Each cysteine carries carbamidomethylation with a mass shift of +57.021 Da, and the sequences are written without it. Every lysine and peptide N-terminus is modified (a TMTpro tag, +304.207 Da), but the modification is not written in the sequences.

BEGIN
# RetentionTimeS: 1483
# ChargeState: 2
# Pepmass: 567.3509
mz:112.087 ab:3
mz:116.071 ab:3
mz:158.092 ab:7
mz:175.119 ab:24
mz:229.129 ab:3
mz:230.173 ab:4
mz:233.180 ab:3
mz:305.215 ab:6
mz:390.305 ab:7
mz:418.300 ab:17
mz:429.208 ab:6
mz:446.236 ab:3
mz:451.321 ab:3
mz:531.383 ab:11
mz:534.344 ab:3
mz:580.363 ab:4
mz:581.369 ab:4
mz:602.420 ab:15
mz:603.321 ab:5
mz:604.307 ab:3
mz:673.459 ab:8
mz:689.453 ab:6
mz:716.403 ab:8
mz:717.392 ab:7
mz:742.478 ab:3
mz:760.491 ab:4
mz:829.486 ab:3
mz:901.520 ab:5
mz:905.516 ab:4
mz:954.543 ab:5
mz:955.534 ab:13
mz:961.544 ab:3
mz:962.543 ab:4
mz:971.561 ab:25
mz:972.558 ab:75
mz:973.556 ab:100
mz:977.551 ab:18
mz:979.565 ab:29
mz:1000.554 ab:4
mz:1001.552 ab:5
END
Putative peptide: LLAASQAR
Probability correct: 99%
Chemical formula: C43[13C]7H89N13[15N]2O14
Monoisotopic mass: 1132.6889 Da
Share of listed intensity explained: 26%
Bond coverage: 6 of 7
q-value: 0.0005
Protein: Periplakin (PPL, O60437)
Taxon: Homo sapiens
Order not shown by the fragments: Q6-A7
Marked peaks:
112.09: imm(R-NH3)
158.09: y1-NH3
175.12: y1
229.13: y2-NH3
305.22: intact tag
390.31: a1
418.30: b1
531.38: b2
602.42: b3
603.32: y6
673.46: b4
716.40: y7
742.48: b5-H2O
760.49: b5
Another precursor seems to contribute: LLASPSSR, charge 2, m/z 567.84; its peaks: y4 446.24, y6 604.31, b4 689.45, y7 717.39

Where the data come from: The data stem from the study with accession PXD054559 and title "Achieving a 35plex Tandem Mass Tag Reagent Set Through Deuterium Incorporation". Organism of origin: Homo sapiens. Conditions of this sample: material: cells. The enzyme used for digestion was trypsin. Method used for fragmentation: HCD.